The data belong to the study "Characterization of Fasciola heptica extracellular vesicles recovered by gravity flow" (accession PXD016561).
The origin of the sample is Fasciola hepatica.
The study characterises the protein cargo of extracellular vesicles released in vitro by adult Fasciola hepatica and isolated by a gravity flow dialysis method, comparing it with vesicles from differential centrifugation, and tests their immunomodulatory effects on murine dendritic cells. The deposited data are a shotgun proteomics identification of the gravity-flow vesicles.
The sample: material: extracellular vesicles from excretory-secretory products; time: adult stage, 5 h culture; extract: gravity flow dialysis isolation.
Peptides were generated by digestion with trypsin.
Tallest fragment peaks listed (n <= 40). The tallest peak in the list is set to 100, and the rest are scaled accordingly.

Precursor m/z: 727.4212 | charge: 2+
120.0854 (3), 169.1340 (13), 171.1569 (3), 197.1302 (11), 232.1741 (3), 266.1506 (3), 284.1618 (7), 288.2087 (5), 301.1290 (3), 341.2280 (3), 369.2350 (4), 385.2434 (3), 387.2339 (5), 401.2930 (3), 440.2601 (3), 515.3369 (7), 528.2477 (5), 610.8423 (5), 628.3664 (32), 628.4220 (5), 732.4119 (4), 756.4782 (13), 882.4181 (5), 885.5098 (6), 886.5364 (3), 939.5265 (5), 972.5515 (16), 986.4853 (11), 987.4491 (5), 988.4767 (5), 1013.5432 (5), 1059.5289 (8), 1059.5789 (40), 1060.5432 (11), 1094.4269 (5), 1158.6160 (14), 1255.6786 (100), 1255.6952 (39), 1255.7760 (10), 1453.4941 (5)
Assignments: y2 at 288.2087, y3 at 401.2930, y4 at 515.3369, y5 at 628.4220, y6 at 756.4782, y7 at 885.5098, y8 at 972.5515, y9 at 1059.5789, y11 at 1255.6952, y11^2 at 628.3664, b9 at 939.5265, internal PVS at 284.1618
Possible sequences:
#1 VVPVSSEQLNLLR (0.99)
Modified residues: none | Mass error: -1.5 ppm | Matched intensity: 41% | Bonds covered: 9 of 12